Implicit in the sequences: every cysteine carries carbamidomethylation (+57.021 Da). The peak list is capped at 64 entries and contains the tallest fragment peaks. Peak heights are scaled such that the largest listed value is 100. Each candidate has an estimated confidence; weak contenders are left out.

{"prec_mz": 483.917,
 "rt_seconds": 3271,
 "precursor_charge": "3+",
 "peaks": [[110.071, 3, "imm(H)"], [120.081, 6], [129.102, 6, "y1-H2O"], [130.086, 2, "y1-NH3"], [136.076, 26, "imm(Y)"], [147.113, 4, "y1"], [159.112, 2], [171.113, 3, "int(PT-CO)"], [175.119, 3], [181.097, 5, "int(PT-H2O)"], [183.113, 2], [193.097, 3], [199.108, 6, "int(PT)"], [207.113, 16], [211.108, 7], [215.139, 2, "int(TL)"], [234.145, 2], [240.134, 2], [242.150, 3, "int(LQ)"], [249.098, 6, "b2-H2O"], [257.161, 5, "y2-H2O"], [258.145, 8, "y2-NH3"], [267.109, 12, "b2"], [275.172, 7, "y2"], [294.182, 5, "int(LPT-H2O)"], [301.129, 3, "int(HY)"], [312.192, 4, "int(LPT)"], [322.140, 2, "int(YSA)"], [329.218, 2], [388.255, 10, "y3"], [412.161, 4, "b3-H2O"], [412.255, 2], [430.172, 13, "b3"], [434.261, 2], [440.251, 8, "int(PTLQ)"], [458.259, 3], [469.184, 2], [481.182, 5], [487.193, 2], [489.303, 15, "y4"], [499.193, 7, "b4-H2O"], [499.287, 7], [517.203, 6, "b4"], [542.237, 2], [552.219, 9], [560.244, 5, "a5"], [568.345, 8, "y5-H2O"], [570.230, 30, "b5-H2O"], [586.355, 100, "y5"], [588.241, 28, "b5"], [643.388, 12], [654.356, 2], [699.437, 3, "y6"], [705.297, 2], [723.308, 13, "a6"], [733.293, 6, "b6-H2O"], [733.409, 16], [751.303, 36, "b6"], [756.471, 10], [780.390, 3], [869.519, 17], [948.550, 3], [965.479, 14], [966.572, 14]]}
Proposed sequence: EHYSAYLPTLQK
Match confidence: 0.99
PTMs: none | Molecular formula: C67H100N16O20 | Calculated monoisotopic mass: 1448.7300 Da | Share of listed intensity explained: 70% | Cleavages seen: 10 of 11 | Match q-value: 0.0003 | Residues the ladder does not order: E1-H2

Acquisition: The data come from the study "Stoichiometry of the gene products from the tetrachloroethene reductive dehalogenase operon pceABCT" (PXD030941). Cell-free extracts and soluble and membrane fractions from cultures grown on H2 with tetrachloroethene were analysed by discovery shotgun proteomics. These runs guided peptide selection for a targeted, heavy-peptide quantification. Proteins were cut into peptides with trypsin. Note that the instrument was Orbitrap Exploris 480.